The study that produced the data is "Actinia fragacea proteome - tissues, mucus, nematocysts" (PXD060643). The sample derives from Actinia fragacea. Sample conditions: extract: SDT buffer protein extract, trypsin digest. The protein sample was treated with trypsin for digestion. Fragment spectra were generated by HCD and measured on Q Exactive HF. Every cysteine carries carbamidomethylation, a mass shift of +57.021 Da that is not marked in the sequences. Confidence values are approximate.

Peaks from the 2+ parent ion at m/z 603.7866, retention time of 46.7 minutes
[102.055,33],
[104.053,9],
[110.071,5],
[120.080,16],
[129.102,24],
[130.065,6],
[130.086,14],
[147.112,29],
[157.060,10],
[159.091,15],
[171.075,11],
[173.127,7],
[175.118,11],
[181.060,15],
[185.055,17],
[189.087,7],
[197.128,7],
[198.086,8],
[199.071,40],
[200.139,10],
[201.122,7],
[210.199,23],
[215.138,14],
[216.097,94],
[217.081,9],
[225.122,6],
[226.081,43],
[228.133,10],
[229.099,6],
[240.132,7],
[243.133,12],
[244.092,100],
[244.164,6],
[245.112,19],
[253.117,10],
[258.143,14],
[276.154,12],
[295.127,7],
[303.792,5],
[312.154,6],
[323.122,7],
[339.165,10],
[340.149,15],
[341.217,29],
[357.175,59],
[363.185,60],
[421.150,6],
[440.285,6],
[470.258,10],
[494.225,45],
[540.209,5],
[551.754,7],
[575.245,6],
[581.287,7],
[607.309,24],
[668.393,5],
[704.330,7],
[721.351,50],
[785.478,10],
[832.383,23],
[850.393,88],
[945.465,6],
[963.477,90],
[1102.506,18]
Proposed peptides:
1. NELENLMSEK, 99%
Modified residues: none
Molecular formula: C49H83N13O20S
Theoretical neutral mass: 1205.5598 Da
Precursor mass error: -1.0 ppm
Explained intensity: 74%
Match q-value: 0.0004
Protein match: Major antigen-like (LOC116302485, A0A6P8ILG1)
Protein positions: 2323-2332
Precursor neutral mass: 1205.559 Da
Stretches of unproven order: N1-E2
Fragment ions: 147.112 (y1+); 276.154 (y2+); 363.185 (y3+); 494.225 (y4+); 607.309 (y5+); 721.351 (y6+); 850.393 (y7+); 963.477 (y8+); 244.092 (b2+); 357.175 (b3+); 129.102 (y1-H2O+); 130.086 (y1-NH3+); 258.143 (y2-H2O+); 704.330 (y6-NH3+); 832.383 (y7-H2O+); 945.465 (y8-H2O+); 226.081 (b2-H2O+); 339.165 (b3-H2O+); 340.149 (b3-NH3+); 216.097 (a2+); 189.087 (int(SE-CO)); 199.071 (int(SE-H2O)); 200.139 (int(NL-CO)); 215.138 (int(EL-CO)); 217.081 (int(SE)); 225.122 (int(EL-H2O)); 228.133 (int(NL)); 243.133 (int(EL)); 470.258 (int(LENL)); 102.055 (imm(E)); 104.053 (imm(M))